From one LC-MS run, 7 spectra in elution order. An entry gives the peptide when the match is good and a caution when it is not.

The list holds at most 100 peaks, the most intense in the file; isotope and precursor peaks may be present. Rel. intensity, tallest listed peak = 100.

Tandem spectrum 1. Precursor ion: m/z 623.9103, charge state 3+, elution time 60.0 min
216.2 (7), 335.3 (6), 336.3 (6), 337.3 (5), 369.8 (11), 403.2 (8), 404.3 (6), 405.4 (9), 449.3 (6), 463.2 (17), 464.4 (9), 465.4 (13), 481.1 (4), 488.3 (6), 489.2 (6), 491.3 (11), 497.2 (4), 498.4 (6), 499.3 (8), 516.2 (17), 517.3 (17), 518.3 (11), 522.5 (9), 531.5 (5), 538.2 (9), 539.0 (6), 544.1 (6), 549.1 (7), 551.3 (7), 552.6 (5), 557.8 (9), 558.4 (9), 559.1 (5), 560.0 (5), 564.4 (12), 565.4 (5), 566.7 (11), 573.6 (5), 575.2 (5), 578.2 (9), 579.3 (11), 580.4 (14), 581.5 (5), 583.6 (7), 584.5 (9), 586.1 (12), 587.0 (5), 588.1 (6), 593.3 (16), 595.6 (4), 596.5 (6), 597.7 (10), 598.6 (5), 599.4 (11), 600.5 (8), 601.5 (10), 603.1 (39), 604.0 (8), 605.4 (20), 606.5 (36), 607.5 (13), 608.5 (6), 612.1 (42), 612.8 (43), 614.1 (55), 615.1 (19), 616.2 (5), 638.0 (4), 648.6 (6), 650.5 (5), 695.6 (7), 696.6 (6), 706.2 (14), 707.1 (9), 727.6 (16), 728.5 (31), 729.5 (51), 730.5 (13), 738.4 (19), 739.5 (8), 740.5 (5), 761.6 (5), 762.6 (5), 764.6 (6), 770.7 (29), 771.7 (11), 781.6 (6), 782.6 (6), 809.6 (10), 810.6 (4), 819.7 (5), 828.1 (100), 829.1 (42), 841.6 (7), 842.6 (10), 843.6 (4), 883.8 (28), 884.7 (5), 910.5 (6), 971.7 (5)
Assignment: NTDEDKWGDAC[Propionamide]DNC[Carbamidomethyl]R
Confidence: good, 90%
Ions assigned: 216.2: b2; 369.8: y5++; 405.4: y6++; 491.3: y8++; 564.4: y4; 565.4: y4 M+1; 566.7: b10++; 575.2: b5; 584.5: y9++; 586.1: y14+++; 706.2: y11++; 738.4: y5; 739.5: y5 M+1; 770.7: y12++; 828.1: y13++

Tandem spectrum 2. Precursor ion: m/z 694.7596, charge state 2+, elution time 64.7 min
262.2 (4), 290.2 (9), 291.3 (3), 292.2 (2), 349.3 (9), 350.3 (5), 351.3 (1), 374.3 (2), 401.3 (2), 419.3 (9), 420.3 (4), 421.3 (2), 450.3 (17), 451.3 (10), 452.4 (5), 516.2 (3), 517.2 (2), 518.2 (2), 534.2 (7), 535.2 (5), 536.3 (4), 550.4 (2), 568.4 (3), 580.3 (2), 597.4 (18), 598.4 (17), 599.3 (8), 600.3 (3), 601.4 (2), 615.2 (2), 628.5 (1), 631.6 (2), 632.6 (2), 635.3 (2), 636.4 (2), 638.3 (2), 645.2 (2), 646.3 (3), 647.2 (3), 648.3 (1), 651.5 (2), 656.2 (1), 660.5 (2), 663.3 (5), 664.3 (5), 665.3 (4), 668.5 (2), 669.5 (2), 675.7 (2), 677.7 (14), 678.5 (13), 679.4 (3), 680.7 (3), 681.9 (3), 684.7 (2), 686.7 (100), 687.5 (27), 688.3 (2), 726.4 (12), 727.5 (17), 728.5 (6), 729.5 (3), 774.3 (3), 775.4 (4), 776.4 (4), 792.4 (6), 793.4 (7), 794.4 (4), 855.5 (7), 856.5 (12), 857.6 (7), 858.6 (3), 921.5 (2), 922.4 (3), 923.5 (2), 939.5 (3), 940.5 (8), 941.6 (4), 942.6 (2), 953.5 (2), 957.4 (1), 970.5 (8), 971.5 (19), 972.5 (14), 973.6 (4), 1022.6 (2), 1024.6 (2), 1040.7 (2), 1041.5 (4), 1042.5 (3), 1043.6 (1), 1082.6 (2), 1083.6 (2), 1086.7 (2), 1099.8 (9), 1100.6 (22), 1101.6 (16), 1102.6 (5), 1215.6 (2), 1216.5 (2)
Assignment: C[Carbamidomethyl]EEDEEFTC[Carbamidomethyl]R[Methyl]
Confidence: good, 90%
Ions assigned: 262.2: a2; 290.2: b2; 349.3: y2; 419.3: b3; 420.3: b3 M+1; 450.3: y3; 516.2: b4-H2O; 534.2: b4; 550.4: y8++; 597.4: y4; 663.3: b5; 726.4: y5; 774.3: b6-H2O; 792.4: b6; 855.5: y6; 921.5: b7-H2O; 939.5: b7; 970.5: y7

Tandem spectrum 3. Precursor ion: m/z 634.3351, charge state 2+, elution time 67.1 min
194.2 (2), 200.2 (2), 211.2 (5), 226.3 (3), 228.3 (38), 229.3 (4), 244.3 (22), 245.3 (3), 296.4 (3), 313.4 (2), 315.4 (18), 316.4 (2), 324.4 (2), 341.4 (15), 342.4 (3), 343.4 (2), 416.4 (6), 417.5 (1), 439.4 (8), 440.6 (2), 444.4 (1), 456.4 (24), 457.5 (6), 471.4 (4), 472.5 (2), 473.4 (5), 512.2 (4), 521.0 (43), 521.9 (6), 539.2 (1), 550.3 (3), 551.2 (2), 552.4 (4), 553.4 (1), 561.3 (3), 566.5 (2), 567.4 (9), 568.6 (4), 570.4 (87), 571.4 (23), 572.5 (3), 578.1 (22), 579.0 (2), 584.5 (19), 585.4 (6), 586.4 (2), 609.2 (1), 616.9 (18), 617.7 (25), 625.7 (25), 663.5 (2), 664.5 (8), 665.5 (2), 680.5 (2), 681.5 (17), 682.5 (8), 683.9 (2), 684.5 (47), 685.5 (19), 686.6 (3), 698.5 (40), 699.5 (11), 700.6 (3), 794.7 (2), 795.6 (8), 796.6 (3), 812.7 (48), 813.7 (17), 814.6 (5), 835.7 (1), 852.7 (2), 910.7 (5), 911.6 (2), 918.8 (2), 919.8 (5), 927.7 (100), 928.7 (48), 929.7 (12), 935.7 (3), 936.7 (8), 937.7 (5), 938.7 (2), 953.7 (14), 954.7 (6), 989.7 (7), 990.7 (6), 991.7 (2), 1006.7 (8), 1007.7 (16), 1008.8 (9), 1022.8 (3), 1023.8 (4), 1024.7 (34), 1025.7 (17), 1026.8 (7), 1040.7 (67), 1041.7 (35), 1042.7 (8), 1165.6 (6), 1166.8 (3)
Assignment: unassigned

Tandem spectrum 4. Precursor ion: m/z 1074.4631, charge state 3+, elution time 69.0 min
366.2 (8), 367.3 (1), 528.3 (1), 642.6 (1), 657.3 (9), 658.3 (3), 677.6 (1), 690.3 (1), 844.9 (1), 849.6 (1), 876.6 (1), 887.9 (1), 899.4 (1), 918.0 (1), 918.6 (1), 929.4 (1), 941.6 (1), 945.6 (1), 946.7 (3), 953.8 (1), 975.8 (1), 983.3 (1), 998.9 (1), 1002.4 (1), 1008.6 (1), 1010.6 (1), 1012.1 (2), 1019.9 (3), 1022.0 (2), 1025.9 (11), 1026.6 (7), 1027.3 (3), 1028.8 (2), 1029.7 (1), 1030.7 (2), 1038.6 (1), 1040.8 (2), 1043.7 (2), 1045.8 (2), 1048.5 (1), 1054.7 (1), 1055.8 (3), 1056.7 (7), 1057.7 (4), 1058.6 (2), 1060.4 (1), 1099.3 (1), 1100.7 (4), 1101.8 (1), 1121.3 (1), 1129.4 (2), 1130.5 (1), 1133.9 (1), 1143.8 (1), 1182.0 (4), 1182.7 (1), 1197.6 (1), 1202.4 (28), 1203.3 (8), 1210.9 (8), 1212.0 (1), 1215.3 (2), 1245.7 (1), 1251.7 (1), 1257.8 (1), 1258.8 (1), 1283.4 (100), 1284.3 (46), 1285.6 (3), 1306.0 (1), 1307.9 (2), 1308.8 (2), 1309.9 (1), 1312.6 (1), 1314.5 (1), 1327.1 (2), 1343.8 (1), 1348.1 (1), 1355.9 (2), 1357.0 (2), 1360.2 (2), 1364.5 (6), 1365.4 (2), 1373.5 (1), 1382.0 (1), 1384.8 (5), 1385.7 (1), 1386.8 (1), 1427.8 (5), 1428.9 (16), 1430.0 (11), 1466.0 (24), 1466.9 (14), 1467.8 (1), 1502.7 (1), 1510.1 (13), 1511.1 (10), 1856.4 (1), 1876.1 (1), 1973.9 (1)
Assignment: QDC[Carbamidomethyl]PIDGC[Carbamidomethyl]LSNPC[Carbamidomethyl]FAGVKC[Carbamidomethyl]TSYPDGSWK isolated at M+2
Confidence: speculative, 30%
Competing matches: MQ[Deamidated]C[Carbamidomethyl]FSVTERGSFYPGSGFAFYSLDYM[Oxidation]R isolated at M+1 (speculative, 5%)
Ions assigned, assuming the first: 946.7: b17++; 1427.8: y12

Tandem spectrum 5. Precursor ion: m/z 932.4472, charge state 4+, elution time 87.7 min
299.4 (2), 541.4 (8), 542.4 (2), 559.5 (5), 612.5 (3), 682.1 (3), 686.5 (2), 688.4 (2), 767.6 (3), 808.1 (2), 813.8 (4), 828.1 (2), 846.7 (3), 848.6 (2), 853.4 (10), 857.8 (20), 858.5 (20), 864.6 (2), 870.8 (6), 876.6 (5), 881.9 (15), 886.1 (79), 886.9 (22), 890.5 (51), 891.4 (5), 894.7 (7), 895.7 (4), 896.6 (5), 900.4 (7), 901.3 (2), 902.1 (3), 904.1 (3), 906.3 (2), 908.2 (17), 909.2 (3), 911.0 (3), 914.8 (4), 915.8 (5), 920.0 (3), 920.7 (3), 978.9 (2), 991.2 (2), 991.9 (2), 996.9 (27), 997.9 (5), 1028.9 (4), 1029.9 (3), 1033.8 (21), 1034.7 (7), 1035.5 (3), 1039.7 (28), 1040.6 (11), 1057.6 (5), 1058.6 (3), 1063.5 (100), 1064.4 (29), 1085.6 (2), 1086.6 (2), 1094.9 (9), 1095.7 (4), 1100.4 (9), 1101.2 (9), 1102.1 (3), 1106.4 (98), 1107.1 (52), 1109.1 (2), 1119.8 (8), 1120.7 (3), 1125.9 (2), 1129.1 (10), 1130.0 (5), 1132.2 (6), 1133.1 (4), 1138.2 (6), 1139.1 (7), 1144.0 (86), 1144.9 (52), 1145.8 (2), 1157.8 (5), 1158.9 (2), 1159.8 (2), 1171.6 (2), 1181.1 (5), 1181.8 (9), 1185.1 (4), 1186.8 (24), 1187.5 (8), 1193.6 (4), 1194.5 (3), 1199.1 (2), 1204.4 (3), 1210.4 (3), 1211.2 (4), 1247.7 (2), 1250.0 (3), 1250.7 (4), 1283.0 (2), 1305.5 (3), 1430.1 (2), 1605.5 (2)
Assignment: VAQLEAQC[Carbamidomethyl]QEPC[Propionamide]KDTVQIHDITGKDC[Carbamidomethyl]QDIANK
Confidence: fair, 65%
Ions assigned: 541.4: b5; 542.4: b5 M+1; 612.5: b6; 688.4: y6; 857.8: y22+++; 900.4: b8; 901.3: b8 M+1; 996.9: y25+++; 1094.9: b28+++; 1144.0: y29+++

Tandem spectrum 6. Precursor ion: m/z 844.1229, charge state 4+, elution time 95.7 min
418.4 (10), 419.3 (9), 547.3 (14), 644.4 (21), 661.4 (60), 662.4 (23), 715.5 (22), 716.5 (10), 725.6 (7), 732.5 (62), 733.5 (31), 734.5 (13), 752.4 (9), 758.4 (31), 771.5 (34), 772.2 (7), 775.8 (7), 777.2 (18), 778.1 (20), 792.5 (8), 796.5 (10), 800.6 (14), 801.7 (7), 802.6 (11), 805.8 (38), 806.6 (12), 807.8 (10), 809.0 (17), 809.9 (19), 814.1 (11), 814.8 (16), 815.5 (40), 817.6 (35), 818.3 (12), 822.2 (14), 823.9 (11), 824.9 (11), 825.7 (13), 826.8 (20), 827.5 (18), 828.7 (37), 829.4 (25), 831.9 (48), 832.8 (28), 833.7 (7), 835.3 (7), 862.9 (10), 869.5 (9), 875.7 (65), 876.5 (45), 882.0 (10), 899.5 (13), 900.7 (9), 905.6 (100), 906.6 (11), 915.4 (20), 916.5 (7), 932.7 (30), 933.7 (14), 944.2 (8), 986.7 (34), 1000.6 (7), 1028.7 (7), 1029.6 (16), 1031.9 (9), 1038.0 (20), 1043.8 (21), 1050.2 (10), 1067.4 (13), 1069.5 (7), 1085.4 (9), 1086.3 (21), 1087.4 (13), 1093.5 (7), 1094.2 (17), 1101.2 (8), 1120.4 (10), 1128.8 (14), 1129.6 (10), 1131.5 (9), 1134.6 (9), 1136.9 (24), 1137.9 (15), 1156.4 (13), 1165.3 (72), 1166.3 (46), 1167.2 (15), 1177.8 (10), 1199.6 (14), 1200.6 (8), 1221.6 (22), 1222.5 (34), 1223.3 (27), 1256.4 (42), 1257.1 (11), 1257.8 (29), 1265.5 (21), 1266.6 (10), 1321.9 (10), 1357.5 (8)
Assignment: no reliable match

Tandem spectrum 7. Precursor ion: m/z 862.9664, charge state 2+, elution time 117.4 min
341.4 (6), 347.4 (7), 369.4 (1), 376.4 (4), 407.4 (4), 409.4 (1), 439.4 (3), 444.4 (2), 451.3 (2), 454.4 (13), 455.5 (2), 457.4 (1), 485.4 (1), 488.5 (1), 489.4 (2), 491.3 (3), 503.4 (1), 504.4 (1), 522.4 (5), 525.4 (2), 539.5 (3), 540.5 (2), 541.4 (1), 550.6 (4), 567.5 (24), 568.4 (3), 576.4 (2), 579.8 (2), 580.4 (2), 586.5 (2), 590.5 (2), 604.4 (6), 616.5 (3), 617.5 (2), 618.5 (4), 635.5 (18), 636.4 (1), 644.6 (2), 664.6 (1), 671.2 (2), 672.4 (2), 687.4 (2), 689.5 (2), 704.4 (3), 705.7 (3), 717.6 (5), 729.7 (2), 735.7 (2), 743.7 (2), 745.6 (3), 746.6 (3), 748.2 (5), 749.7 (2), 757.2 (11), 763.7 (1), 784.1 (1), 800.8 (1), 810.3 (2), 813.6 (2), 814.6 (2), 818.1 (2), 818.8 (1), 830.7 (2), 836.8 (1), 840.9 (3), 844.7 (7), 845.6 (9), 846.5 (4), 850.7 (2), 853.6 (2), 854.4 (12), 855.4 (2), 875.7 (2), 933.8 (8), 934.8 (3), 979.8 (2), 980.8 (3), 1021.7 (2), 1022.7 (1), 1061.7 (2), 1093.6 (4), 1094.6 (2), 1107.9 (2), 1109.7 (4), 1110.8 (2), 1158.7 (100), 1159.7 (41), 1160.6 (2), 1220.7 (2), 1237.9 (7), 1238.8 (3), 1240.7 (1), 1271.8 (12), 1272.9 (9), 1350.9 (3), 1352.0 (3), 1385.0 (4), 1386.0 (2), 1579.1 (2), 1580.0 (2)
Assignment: IVQILPWEQN[Deamidated]EQVK
Confidence: fair, 70%
Competing matches: IVQILPWEQNEQ[Deamidated]VK (speculative, 20%); IVQILPWEQ[Deamidated]NEQVK (speculative, 10%)
Ions assigned, assuming the first: 341.4: b3; 454.4: b4; 455.5: b4 M+1; 539.5: a5; 550.6: b5-NH3; 567.5: b5; 568.4: b5 M+1; 618.5: y5; 746.6: y6; 757.2: y12++; 850.7: b7; 854.4: parent-H2O++; 979.8: b8; 1158.7: y9; 1159.7: y9 M+1; 1271.8: y10; 1272.9: y10 M+1; 1385.0: y11; 1386.0: y11 M+1

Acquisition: Taxon: Homo sapiens. Sample details: material: carotid atherosclerotic plaque tissue; clinical group: carotid atherosclerosis; method: SDS-PAGE in-gel tryptic digest, label-free LC-MS/MS; fraction: gel band 5. Digestion protease: trypsin. Frag. method: CID. Expect fragment mass errors of up to 0.5 m/z.